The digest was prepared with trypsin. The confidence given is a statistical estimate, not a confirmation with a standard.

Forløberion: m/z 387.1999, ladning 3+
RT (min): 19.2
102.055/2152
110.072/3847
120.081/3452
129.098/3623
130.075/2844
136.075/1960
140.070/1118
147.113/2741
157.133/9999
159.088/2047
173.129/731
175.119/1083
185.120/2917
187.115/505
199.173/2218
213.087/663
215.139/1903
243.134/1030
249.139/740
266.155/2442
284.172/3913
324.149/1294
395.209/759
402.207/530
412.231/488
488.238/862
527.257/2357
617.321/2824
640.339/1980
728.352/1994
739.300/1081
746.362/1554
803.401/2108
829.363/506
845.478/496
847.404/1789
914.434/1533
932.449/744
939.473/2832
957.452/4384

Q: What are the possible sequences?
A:
1) AIQTEFWHK (confidence 0.99)

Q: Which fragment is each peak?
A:
mz,ion
157.133,a2
957.452,y7-18
284.172,y2
110.072,Imm-H
120.081,Imm-F
617.321,y4
147.113,y1
102.055,Imm-E
728.352,y5-18
847.404,y6
746.362,y5
488.238,y7^2

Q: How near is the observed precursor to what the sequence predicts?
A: theoretical_mz=387.2013; error=-3.7 ppm.

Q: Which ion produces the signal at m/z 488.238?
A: The peak at m/z 488.238 belongs to y7^2, i.e. the last 7 residues (QTEFWHK), charge 2+.

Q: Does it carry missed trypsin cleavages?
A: None present.

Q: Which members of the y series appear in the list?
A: y1, y2, y4, y5, y6 and y7.